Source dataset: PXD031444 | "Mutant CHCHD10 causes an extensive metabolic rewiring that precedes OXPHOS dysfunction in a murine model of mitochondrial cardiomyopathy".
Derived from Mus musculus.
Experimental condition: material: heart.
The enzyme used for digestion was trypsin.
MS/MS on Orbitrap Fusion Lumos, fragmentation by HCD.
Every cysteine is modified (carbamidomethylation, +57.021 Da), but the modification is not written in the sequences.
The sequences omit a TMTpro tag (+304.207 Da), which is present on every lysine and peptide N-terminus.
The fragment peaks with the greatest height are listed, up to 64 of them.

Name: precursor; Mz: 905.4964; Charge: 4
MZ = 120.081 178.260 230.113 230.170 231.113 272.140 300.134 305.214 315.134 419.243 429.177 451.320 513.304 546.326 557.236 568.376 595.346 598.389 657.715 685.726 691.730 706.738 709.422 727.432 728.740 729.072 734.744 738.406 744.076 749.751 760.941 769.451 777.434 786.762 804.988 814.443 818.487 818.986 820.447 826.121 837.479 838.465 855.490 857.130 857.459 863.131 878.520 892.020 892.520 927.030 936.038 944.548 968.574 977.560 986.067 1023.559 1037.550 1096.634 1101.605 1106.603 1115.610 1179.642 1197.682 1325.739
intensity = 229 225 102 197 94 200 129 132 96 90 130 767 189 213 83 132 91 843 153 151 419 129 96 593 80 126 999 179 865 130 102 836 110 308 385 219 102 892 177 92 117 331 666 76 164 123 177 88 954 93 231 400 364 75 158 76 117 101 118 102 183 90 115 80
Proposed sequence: KRIEGGSSNVFSM[Oxidation]FEQTQIQEFK
Match confidence: almost certain, 99%
Mods: oxidation on M13; Elemental formula: C142[13C]21H259N35[15N]6O48S; Error: +6.4 ppm; Intensity explained: 52%; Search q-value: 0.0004; Measured neutral mass: 3617.956 Da
Fragment matches: b11++ at 892.520, b10++ at 818.986, y2 at 598.389, b9++ at 769.451, y1 at 451.320, y4 at 855.490, y3 at 727.432, y5 at 968.574, y4-NH3 at 838.465, b12++ at 936.038, F immonium at 120.081, b10+++ at 546.326, b9+++ at 513.304, b4++ at 568.376, cleaved tag at 305.214, y4-H2O at 837.479, y7 at 1197.682, b9-NH3++ at 760.941, internal-QT at 230.113, y6 at 1096.634, y3-H2O at 709.422, b12-H2O++ at 927.030, b11+++ at 595.346, y4-H2O++ at 419.243, y8 at 1325.739